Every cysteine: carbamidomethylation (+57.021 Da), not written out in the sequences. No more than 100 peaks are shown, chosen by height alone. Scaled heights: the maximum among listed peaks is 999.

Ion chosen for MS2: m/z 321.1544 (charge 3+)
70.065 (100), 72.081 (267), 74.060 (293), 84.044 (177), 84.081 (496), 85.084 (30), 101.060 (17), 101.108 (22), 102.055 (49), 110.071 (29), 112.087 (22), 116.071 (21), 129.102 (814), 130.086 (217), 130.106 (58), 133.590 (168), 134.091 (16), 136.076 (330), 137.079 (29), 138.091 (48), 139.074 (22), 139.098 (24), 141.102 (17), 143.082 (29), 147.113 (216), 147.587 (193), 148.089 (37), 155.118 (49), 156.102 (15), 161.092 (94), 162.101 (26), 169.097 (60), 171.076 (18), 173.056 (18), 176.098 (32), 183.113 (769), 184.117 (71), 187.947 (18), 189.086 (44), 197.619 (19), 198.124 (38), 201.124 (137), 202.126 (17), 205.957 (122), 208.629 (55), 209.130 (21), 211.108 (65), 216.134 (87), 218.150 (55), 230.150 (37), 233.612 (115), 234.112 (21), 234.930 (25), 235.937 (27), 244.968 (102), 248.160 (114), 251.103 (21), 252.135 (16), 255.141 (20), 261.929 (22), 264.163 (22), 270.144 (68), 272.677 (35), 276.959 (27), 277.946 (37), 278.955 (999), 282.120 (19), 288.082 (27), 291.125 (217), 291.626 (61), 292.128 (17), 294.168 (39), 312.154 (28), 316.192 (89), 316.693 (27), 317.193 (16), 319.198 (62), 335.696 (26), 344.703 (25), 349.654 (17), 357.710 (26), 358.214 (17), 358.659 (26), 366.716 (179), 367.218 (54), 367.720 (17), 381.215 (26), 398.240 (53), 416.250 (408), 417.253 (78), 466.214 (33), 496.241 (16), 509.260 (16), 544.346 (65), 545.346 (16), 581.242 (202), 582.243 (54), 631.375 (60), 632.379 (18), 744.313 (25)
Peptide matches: {"RHGDDYAK": "very high, 99%"}
Formula: C40H60N14O14
Mass error: +0.0 ppm
Matched intensity: 42%
Precursor neutral mass: 960.441 Da
Ion assignments: y1 2+ at 74.060; imm(K-NH3) at 84.081; imm(K-NH3) isotope at 85.084; imm(K) at 101.108; imm(H) at 110.071; imm(R-NH3) at 112.087; y1-H2O at 129.102; y1-NH3 at 130.086; y1-H2O isotope at 130.106; imm(Y) at 136.076; imm(Y) isotope at 137.079; b2-NH3 2+ at 139.074; y1 at 147.113; b2 2+ at 147.587; b2 2+ isotope at 148.089; b3 2+ at 176.098; y2-NH3 at 201.124; y2-NH3 isotope at 202.126; y2 at 218.150; b4 2+ at 233.612; b4 2+ isotope at 234.112; b5-H2O 2+ at 282.120; internal GDD at 288.082; b5 2+ at 291.125; b5 2+ isotope at 291.626; b5 2+ 2nd isotope at 292.128; b2 at 294.168; y3 at 381.215; b4 at 466.214; y4 at 496.241; b5 at 581.242; b5 isotope at 582.243; b6 at 744.313

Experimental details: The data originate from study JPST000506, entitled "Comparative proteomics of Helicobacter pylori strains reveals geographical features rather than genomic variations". Proteolysis was carried out with trypsin.